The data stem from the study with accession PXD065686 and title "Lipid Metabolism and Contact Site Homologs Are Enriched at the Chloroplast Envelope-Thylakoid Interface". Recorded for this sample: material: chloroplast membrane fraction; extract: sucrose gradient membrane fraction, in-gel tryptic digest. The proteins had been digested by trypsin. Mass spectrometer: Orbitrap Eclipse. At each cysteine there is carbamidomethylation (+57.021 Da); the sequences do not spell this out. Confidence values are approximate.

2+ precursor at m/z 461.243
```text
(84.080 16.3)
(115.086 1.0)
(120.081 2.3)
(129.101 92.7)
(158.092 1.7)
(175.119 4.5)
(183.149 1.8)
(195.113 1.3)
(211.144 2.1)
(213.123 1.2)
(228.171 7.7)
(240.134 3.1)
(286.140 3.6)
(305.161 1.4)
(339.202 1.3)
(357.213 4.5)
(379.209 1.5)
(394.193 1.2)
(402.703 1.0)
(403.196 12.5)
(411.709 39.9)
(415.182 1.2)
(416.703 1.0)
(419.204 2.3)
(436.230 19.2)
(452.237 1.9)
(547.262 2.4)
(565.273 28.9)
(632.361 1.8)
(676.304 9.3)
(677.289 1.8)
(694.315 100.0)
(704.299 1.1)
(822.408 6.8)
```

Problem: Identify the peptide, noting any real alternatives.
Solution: VKEEGGFR
Reliability: high, 99%

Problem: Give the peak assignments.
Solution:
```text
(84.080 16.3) immonium K-NH3
(115.086 1.0) ?
(120.081 2.3) immonium F
(129.101 92.7) ?
(158.092 1.7) y1-NH3
(175.119 4.5) y1
(183.149 1.8) ?
(195.113 1.3) ?
(211.144 2.1) b2-NH3
(213.123 1.2) ?
(228.171 7.7) b2
(240.134 3.1) ?
(286.140 3.6) ?
(305.161 1.4) y2-NH3
(339.202 1.3) b3-H2O
(357.213 4.5) b3
(379.209 1.5) y3
(394.193 1.2) ?
(402.703 1.0) y7-H2O++
(403.196 12.5) y7-NH3++
(411.709 39.9) y7++
(415.182 1.2) ?
(416.703 1.0) ?
(419.204 2.3) y4-NH3
(436.230 19.2) y4
(452.237 1.9) p-H2O++
(547.262 2.4) y5-H2O
(565.273 28.9) y5
(632.361 1.8) ?
(676.304 9.3) y6-H2O
(677.289 1.8) y6-NH3
(694.315 100.0) y6
(704.299 1.1) ?
(822.408 6.8) y7
```

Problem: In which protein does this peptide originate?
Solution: Uncharacterized protein (KIW84_064018, A0A9D5AAH8, Pisum sativum), residues 186 to 193.